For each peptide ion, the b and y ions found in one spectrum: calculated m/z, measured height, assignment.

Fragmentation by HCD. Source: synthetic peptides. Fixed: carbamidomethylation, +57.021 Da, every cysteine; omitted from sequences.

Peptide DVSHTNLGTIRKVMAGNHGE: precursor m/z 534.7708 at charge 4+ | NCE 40
148.060,100 (y1)
205.082,10 (y2)
215.103,27 (b2)
302.135,7 (b3)
342.141,45 (y3)
439.194,6 (b4)
456.184,6 (y4)
513.205,18 (y5)
540.241,9 (b5)
584.242,29 (y6)
597.815,6 (b11++)
606.319,13 (y11++)
654.284,24 (b6)
656.843,13 (y12++)
661.862,6 (b12++)
685.354,40 (y13++)
715.283,9 (y7)
798.917,8 (y15++)
840.946,15 (b16++)
849.441,21 (y16++)

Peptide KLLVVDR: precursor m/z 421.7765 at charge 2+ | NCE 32
175.119,35 (y1)
242.186,7 (b2)
290.146,3 (y2)
301.187,1 (y5++)
355.270,3 (b3)
389.214,14 (y3)
454.339,1 (b4)
488.283,33 (y4)
553.407,1 (b5)
601.367,100 (y5)
668.434,1 (b6)
714.451,60 (y6)

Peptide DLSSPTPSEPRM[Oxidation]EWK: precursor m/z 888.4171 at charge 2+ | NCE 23
147.113,10 (y1)
229.118,30 (b2)
316.150,11 (b3)
333.192,58 (y2)
403.182,9 (b4)
588.279,28 (y9++)
601.283,33 (b6)
687.330,100 (y11++)
722.325,8 (b13++)
730.846,60 (y12++)
774.362,71 (y13++)
830.904,76 (y14++)
862.424,84 (y6)
914.410,29 (b9)
1175.551,79 (y9)
1373.652,33 (y11)
1443.642,9 (b13)